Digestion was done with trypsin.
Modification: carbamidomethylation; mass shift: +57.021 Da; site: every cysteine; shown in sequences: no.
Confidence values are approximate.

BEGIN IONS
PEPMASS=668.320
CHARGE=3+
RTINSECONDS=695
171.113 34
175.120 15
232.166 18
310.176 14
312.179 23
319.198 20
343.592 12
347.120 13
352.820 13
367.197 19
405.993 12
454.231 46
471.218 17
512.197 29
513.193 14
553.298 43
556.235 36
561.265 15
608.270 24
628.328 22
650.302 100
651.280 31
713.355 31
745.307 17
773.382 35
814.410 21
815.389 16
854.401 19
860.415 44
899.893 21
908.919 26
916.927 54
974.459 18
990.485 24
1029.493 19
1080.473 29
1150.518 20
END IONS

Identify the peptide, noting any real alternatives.
GIAGREETTNNSGYVSGYK (confident)

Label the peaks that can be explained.
171.11 b2, 310.18 y2, 367.20 y3, 454.23 y4, 553.30 y5, 713.36 b7, 773.38 y7, 814.41 b8, 860.42 y8, 916.93 y17++, 974.46 y9, 1029.49 b10

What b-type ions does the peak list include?
b2, b7, b8 and b10.